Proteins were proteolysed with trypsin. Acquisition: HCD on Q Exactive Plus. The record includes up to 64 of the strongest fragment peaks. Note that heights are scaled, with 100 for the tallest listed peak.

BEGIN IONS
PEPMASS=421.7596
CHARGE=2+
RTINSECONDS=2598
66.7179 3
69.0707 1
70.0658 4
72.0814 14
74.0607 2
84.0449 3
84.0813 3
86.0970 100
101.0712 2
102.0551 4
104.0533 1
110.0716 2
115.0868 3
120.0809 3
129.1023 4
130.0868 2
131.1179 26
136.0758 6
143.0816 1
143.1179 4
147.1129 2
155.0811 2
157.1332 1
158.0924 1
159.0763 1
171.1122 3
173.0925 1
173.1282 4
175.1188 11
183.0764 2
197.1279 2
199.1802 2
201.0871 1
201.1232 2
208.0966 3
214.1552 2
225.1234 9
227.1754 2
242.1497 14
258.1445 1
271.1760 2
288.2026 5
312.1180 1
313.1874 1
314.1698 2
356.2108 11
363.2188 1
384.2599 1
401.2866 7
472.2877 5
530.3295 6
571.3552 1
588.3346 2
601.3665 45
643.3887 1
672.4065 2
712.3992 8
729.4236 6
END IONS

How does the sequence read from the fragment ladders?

The precursor ion (m/z 421.7596, charge 2+) has a neutral mass of 841.505 Da.

The y series is read from the C-terminus and starts from water plus a proton (19.018):
y1 175.1188: +156.1010 = R
y2 288.2026: +113.0838 = L/I
y3 401.2866: +113.0840 = L/I
y4 530.3295: +129.0429 = E
y5 601.3665: +71.0370 = A
y6 729.4236: +128.0571 = Q
The last y ion falls 113.09 short of MH+, which corresponds to L/I

Here is the b series, read from the N-terminus and starting from a proton (1.007):
b2 242.1497: +241.1424 = a gap (could be L/I + Q, in either order)
b3 313.1874: +71.0377 = A

LQAELLR is the matched peptide, and its calculated mass is 841.502 Da. These steps cannot tell L from I.

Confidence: 0.99
Identified fragments: 86.0970 is imm L/I, 601.3665 is y5, 242.1497 is b2, 356.2108 is y6-H2O++, 175.1188 is y1, 225.1234 is b2-NH3, 712.3992 is y6-NH3, 401.2866 is y3, 729.4236 is y6, 530.3295 is y4, 288.2026 is y2, 102.0551 is imm E, 84.0449 is imm E-H2O, 314.1698 is int(AEL), 199.1802 is int(LL-CO), 271.1760 is y2-NH3, 101.0712 is imm Q, 214.1552 is a2, 183.0764 is int(AE-H2O), 227.1754 is int(LL), 201.0871 is int(AE), 158.0924 is y1-NH3, 384.2599 is y3-NH3, 173.0925 is int(AE-CO), 313.1874 is b3